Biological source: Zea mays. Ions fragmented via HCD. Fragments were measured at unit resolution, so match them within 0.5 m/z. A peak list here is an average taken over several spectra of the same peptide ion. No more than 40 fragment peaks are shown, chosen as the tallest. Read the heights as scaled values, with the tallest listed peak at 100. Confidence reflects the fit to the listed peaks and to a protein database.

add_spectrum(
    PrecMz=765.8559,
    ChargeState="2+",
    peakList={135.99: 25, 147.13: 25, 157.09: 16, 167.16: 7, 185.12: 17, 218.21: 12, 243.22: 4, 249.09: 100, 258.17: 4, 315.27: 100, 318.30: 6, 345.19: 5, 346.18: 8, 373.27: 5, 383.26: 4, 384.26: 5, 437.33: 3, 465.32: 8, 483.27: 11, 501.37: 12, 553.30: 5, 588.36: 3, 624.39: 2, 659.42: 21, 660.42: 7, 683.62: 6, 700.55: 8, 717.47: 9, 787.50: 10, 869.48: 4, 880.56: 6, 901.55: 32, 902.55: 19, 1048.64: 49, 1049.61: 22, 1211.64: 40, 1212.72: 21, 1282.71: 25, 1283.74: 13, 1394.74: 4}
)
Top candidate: M(+15.99)TAYFNQTGWPAK
Reliability: 0.99
Elemental formula: C70H99N17O20S
Calculated monoisotopic mass: 1529.6973 Da
Matched intensity: 81%
Backbone bonds with an ion: 10 of 12
Residues whose order the peaks leave open: M1-T2, T8-G9
Peak assignments:
y1 +K: 147.13
y2 +A: 218.21
y3 +P: 315.27
y4 +W: 501.37
y6 +TG: 659.42
y7 +Q: 787.50
y8 +N: 901.55
y9 +F: 1048.64
y10 +Y: 1211.64
y11 +A: 1282.71
b2 +M(+15.99)T: 249.09
b4 +AY: 483.27
y12-H2O++: 683.62
b4-H2O: 465.32
imm Y: 135.99
y6 M+1: 660.42
y8 M+1: 902.55
y9 M+1: 1049.61
y10 M+1: 1212.72
y11 M+1: 1283.74